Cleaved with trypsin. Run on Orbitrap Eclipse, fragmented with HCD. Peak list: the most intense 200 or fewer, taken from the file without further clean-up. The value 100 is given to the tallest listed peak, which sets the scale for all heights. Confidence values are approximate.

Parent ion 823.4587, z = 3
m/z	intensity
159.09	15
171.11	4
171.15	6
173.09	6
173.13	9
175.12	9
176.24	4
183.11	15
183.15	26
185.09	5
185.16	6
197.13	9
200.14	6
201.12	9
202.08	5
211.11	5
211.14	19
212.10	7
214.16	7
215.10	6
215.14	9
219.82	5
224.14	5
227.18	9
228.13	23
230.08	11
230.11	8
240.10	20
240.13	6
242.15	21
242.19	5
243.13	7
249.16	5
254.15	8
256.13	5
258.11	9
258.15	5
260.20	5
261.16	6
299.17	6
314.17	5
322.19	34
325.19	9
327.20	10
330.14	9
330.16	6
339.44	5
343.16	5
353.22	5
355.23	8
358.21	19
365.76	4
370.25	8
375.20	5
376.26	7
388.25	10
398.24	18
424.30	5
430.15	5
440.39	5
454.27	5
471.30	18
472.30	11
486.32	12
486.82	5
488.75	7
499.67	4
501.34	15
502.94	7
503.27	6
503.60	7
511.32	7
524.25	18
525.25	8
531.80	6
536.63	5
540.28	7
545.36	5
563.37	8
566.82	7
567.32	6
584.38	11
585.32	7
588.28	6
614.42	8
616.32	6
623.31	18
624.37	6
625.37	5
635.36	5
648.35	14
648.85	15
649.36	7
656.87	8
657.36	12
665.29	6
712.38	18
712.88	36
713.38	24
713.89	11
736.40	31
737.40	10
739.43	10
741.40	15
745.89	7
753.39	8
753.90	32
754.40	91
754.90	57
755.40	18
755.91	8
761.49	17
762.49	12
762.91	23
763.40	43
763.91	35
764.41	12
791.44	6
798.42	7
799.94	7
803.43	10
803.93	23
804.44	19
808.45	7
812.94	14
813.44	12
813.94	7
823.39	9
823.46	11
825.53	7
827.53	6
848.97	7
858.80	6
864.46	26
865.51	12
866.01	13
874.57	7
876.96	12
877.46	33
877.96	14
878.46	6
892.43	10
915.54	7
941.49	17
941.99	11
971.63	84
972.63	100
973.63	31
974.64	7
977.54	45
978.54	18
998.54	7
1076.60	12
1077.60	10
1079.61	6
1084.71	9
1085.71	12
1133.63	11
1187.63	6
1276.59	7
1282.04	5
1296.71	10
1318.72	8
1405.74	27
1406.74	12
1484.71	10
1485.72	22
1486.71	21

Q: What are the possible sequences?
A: LNVAIEVNPISNQVLQLVSDFR
Confidence in the match: very strong

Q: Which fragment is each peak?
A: 977.54: y8, 322.19: y2, 736.40: y6, 1405.74: y12, 864.46: y7, 228.13: b2, 623.31: y5, 398.24: b4, 524.25: y4, 978.54: y8 M+1, 1406.74: y12 M+1, 1076.60: y9, 327.20: b3, 737.40: y6 M+1, 739.43: b7, 1077.60: y9 M+1, 330.14: int(SNQ), 175.12: y1, 325.19: int(NPI), 1318.72: y11, 355.23: int(LQL), 370.25: a4, 525.25: y4 M+1, 511.32: b5, 799.94: y14-NH3^2, 540.28: int(PISNQ), 808.45: y14^2, 1187.63: y10-NH3, 200.14: a2, 314.17: int(AIE), 211.11: b2-NH3, 343.16: int(EVN)

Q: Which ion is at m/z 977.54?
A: The m/z 977.54 peak is y8, meaning the last 8 residues (LQLVSDFR), charge 1+.